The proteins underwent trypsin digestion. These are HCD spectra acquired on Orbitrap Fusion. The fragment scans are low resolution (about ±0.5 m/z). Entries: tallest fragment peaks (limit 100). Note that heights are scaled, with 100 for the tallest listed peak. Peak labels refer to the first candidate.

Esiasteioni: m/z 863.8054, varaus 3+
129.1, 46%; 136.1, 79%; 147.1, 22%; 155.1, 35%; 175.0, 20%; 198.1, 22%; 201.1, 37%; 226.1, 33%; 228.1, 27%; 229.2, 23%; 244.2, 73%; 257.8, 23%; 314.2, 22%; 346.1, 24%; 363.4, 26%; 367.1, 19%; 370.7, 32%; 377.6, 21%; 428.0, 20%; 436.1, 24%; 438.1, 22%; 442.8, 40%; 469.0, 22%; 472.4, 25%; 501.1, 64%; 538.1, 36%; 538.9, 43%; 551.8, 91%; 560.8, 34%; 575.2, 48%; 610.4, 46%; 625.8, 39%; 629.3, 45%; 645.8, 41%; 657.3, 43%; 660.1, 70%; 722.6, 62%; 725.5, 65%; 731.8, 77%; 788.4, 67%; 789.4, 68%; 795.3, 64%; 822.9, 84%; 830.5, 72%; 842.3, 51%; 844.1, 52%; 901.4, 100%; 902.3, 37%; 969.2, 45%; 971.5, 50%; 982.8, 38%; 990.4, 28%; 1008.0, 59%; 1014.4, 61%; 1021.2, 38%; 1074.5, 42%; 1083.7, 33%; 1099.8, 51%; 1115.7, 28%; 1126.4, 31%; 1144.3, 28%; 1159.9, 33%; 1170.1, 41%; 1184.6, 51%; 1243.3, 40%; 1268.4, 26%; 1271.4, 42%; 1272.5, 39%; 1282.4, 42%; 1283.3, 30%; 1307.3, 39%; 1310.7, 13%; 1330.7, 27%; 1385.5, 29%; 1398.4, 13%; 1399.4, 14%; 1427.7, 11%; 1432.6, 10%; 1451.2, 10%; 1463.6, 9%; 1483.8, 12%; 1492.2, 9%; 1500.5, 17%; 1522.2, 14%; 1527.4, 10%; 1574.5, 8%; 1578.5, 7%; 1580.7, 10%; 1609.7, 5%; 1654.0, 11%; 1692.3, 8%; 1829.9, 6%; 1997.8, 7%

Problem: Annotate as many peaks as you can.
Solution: y1+ +K at 147.1; y2+ +P at 244.2; y8+ at 830.5; y9+ +A at 901.4; y10+ +I at 1014.4; y12+ +GL at 1184.6; y13+ +S at 1271.4; y20++ at 969.2; b2+ +KP at 226.1; b8+ at 795.3; b11++ +HST at 560.8; b12++ +V at 610.4; b13++ +V at 660.1; b15++ +SG at 731.8; b16++ +L at 788.4; y1-H2O+ at 129.1; a2+ at 198.1; y9+ iso1 at 902.3; y13+ iso1 at 1272.5

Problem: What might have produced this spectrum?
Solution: KPQDLAAAHSTVVSGLIAGSSIQNPK
Assignment confidence: 0.99

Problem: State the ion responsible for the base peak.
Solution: m/z 901.4 is assigned as y9+, that is, the last 9 residues (AGSSIQNPK), charge 1+.

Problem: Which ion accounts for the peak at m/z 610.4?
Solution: m/z 610.4 is identified as b12++, representing the first 12 residues (KPQDLAAAHSTV), charge 2+.

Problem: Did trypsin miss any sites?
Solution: No site was missed.

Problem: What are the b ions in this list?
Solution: b2, b8, b11, b12, b13, b15 and b16.